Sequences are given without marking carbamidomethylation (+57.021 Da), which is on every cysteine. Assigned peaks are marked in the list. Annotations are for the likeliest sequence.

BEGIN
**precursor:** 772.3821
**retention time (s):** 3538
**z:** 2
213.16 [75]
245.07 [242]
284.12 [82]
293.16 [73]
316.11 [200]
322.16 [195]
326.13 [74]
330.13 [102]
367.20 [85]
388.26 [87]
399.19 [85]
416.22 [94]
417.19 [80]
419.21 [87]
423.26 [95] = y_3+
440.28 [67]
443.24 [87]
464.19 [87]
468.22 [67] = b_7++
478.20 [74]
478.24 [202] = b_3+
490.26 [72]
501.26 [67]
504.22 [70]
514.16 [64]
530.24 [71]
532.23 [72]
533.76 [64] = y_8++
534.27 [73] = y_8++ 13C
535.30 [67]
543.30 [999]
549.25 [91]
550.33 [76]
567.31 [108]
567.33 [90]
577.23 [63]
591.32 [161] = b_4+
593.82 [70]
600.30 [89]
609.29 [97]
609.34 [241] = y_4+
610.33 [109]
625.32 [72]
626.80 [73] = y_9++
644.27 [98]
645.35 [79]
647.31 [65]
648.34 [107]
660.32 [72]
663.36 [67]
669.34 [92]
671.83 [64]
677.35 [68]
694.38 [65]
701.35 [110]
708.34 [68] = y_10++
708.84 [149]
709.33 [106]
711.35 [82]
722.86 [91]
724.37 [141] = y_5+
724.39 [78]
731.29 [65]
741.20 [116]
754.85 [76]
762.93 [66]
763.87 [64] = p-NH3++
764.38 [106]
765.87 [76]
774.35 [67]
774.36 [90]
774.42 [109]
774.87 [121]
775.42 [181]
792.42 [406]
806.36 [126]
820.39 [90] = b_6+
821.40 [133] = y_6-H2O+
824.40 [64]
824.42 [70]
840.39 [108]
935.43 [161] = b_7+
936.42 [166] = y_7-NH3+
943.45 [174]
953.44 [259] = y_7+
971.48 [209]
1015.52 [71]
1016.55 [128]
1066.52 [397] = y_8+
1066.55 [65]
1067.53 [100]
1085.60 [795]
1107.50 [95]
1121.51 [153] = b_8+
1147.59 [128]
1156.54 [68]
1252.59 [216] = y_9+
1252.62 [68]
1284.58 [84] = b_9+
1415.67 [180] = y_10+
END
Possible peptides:
  KYWLNDDWYLK, very high, 99%
Formula: C76H102N16O19 | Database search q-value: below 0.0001 | Source protein: Polyunsaturated fatty acid 5-lipoxygenase (ALOX5, P09917) | Organism: Homo sapiens | Observed mass: 1542.750 Da

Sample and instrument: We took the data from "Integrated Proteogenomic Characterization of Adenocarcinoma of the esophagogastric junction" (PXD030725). Source species: Homo sapiens. Sample details: material: esophagogastric junction tissue. Proteins were subjected to digestion with trypsin. Measured on autoflex.